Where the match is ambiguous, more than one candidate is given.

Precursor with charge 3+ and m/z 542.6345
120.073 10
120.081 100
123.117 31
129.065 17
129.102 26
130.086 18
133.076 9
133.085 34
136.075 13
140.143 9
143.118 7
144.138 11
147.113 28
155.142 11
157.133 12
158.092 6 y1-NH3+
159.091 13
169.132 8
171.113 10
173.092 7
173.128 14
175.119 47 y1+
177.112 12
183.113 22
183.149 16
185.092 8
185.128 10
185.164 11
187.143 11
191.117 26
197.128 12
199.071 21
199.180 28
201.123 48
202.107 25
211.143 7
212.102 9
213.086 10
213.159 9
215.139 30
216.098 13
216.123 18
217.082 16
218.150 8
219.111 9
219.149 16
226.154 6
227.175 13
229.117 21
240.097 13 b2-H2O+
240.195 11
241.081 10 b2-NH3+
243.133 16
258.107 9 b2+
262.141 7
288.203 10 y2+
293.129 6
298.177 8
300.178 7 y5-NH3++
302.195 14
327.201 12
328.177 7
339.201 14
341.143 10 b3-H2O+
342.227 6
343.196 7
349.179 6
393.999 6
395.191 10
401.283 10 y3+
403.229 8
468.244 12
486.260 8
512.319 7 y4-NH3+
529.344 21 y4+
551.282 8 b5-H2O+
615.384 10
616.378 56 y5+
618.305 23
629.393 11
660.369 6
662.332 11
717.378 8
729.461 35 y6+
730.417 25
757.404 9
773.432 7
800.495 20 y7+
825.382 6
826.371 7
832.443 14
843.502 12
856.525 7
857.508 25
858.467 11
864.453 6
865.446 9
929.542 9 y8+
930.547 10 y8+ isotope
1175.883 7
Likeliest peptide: EQTPLQEALSQLIR, very strong, 99%
Modified residues: none
Theoretical neutral mass: 1624.8784 Da
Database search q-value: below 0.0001
Protein match: Bromodomain-containing 7 (brd7, B0S7E1)
Residues: 126-139
Protein's organism: Danio rerio
Measured neutral mass: 1624.882 Da
Stretches of unproven order: E1-Q2, T3-Q6

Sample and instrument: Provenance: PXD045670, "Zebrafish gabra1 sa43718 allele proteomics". The sample derives from Danio rerio. Sample conditions: material: whole brain homogenate. Protease used: trypsin. Spectra from Q Exactive.